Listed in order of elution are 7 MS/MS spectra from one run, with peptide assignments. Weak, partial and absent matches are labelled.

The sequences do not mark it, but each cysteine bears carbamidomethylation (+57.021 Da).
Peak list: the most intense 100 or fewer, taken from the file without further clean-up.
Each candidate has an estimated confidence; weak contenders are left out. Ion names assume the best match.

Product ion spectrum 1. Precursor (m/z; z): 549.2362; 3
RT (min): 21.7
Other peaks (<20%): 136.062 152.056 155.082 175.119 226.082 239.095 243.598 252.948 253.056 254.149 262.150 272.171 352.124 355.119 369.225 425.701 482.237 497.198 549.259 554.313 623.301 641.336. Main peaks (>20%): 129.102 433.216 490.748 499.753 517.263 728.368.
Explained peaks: 175.119 y1, 272.171 y2, 369.225 y3, 641.336 y6, 728.368 y7, 433.216 y8²⁺, 517.263 y10²⁺, 623.301 y12-H3PO4²⁺
First choice: SSQET[Phospho]PAHSSGQPPR
Match probability: 0.90
Chemical formula: C63H101N22O28P
Calculated mass: 1644.6893 Da
Precursor neutral mass: 1644.687 Da

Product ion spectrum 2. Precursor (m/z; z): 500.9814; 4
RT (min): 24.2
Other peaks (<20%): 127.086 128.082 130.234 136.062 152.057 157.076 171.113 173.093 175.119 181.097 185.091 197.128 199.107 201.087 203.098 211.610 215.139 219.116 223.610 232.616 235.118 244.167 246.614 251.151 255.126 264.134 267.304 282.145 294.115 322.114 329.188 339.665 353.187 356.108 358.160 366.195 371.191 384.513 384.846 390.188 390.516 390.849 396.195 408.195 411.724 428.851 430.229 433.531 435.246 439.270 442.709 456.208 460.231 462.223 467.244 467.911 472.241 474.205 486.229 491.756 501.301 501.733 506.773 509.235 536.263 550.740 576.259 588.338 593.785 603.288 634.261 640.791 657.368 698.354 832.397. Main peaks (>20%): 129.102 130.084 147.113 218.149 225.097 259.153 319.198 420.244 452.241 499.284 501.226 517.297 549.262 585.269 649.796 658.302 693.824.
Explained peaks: 147.113 y1, 218.149 y2, 319.198 y3, 420.244 y4, 517.297 y5, 259.153 y5²⁺, 588.338 y6, 832.397 y8, 549.262 y10²⁺, 353.187 b3, 585.269 b10²⁺, 428.851 b11³⁺, 129.102 y1-H2O, 130.084 y1-NH3, 499.284 y5-H2O, 408.195 y8-NH3²⁺, 199.107 b2-NH3, 211.610 b4-H2O²⁺, 255.126 b5-H3PO4²⁺, 472.241 b9-H3PO4²⁺, 536.263 b10-H3PO4²⁺, 576.259 b10-H2O²⁺, 593.785 b11-H3PO4²⁺, 634.261 b11-NH3²⁺, 658.302 b12-H3PO4²⁺, 693.824 b13-H3PO4²⁺, 173.093 int TA, 185.091 int PS, 201.087 int EA, 225.097 int SH, 251.151 int LH, 371.191 int APTT
First choice: KSHSS[Phospho]PSLHQDEAPTTAK
Match probability: 0.55
Alternatives: KSHS[Phospho]SPSLHQDEAPTTAK (prob. 0.35); KSHSSPS[Phospho]LHQDEAPTTAK (prob. 0.05)
Precursor neutral mass: 1999.896 Da

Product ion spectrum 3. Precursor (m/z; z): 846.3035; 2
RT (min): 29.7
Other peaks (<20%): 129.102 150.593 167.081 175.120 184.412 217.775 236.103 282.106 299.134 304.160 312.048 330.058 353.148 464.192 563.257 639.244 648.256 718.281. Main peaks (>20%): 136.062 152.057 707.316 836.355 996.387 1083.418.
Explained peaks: 175.120 y1, 304.160 y2, 464.192 y3, 563.257 y4, 707.316 y6, 836.355 y7, 996.387 y8, 1083.418 y9, 648.256 y11²⁺, 639.244 y11-H2O²⁺, 718.281 y13-H3PO4²⁺, 299.134 b4-H3PO4
First choice: ASAS[Phospho]PDSCEGSVCER
Match probability: 0.98
Chemical formula: C60H99N20O31PS2
Calculated mass: 1690.5964 Da
Precursor neutral mass: 1690.592 Da

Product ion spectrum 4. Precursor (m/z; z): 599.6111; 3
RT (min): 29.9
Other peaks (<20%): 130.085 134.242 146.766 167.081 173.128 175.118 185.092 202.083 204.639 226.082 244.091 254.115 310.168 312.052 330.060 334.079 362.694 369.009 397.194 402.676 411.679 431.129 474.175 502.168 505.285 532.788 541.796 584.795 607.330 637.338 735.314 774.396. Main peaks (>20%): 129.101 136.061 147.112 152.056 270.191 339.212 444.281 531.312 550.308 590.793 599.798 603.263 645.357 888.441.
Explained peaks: 147.112 y1, 444.281 y4, 531.312 y5, 645.357 y6, 774.396 y7, 888.441 y8, 270.191 b2, 735.314 b6, 411.679 b7²⁺, 129.101 y1-H2O, 130.085 y1-NH3, 339.212 b3-H3PO4, 603.263 b5-H2O, 637.338 b6-H3PO4, 402.676 b7-H2O²⁺, 167.081 int PS-H2O, 185.092 int PS, 202.083 int SN, 226.082 int NE-H2O, 244.091 int NE
First choice: RLS[Phospho]PSNSSNENSPSIK
Match probability: 0.98
Chemical formula: C69H118N23O31P
Calculated mass: 1795.8102 Da
Precursor neutral mass: 1795.811 Da

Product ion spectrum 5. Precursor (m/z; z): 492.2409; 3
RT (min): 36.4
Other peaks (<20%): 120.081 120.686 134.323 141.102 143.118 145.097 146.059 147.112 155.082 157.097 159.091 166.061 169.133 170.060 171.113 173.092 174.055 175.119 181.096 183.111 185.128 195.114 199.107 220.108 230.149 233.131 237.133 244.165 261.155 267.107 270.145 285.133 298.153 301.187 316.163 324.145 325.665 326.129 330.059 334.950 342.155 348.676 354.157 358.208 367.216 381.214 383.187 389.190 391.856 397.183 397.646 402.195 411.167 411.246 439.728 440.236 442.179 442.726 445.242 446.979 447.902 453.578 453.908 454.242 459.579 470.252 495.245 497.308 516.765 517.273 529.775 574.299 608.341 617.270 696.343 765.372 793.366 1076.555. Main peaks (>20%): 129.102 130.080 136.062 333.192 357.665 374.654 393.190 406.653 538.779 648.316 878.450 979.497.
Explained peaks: 147.112 y1, 333.192 y2, 470.252 y3, 696.343 y5, 348.676 y5²⁺, 230.149 b2, 301.187 b3, 129.102 y1-H2O, 316.163 y2-NH3, 765.372 y6-H3PO4, 383.187 y6-H3PO4²⁺, 878.450 y7-H3PO4, 439.728 y7-H3PO4²⁺, 979.497 y8-H3PO4, 1076.555 y9-H3PO4, 538.779 y9-H3PO4²⁺, 574.299 y10-H3PO4²⁺, 381.214 b4-NH3, 459.579 parent-H3PO4³⁺, 270.145 int TAP, 159.091 imm(W)
First choice: KTAPTLS[Phospho]PEHWK
Match probability: 0.99
Chemical formula: C64H100N17O21P
Calculated mass: 1473.7017 Da
Precursor neutral mass: 1473.701 Da

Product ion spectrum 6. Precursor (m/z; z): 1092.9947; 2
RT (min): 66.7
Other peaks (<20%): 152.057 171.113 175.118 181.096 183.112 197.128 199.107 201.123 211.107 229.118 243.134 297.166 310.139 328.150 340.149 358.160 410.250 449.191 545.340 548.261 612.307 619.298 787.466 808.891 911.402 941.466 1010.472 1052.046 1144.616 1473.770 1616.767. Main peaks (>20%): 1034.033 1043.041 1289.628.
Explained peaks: 175.118 y1, 449.191 y3, 548.261 y4, 619.298 y5, 911.402 y7, 1010.472 y8, 229.118 b2, 358.160 b3, 1289.628 y11-H3PO4, 1616.767 y14-H3PO4, 808.891 y14-H3PO4²⁺, 211.107 b2-H2O, 340.149 b3-H2O, 201.123 a2, 310.139 int PTE-H2O, 328.150 int PTE
First choice: EVELPTEPS[Phospho]LVYEAVCNR
Match probability: 0.95
Chemical formula: C91H146N23O35PS
Calculated mass: 2183.9810 Da
Precursor neutral mass: 2183.975 Da

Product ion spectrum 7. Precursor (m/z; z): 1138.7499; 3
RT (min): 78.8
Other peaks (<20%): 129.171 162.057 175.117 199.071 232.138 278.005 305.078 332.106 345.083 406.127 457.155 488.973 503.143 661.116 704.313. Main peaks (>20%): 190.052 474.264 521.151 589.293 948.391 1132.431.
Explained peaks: 175.117 y1, 232.138 y2, 474.264 y4, 589.293 y5, 704.313 y6, 948.391 y8, 1132.431 y10-H3PO4, 199.071 b2-CH4SO
First choice: M[Oxidation]DT[Phospho]DLYDEFGNYIGPELDS[Phospho]DEDDDELGR
Match probability: 0.35
Alternatives: M[Oxidation]DTDLY[Phospho]DEFGNYIGPELDS[Phospho]DEDDDELGR (prob. 0.30); M[Oxidation]DTDLYDEFGNY[Phospho]IGPELDS[Phospho]DEDDDELGR (prob. 0.20)
Precursor neutral mass: 3413.228 Da

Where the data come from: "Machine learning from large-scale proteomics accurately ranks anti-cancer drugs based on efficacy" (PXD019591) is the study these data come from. Organism of origin: Homo sapiens. Sample conditions: material: cancer cell line. Digested with trypsin. The measurements were made on Q Exactive Plus.